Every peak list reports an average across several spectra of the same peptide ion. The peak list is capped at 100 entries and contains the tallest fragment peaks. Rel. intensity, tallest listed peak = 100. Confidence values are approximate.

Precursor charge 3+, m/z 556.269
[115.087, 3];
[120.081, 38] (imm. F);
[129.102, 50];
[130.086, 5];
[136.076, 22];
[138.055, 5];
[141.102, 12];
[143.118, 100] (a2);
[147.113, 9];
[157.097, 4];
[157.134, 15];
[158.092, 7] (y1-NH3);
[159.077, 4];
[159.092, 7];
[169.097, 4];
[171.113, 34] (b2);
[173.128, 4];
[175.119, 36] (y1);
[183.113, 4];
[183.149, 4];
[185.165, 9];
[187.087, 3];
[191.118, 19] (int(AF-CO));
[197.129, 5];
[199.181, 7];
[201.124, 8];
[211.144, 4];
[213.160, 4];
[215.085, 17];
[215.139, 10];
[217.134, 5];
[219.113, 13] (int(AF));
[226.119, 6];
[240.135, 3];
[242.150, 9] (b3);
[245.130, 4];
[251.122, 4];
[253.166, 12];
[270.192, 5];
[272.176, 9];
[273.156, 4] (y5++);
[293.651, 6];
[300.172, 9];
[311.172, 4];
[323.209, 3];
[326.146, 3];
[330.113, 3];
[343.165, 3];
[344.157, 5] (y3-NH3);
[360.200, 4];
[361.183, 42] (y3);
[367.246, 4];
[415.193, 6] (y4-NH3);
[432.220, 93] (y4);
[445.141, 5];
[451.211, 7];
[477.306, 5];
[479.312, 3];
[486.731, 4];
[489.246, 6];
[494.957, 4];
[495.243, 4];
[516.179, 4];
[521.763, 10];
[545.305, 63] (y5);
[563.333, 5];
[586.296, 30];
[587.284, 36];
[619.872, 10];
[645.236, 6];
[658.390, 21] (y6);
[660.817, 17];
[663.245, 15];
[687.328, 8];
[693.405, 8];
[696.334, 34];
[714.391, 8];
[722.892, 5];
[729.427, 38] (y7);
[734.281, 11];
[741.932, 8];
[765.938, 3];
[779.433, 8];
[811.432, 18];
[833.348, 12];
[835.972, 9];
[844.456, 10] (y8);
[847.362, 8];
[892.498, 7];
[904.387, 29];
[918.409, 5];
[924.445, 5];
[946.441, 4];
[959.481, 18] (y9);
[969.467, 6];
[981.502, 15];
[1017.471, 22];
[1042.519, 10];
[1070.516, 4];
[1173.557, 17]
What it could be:
* AVAFMM[Carbamidomethyl]DDALLAGER (prob. 55%)
* AVAFM[Carbamidomethyl]MDDALLAGER (prob. 45%)
These differ only in where the modification sits.
From protein: Glutamate/aspartate import solute-binding protein (gltI, P37902) | Taxon: Escherichia coli

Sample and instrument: Source species: Escherichia coli. The experiment used HCD for fragmentation.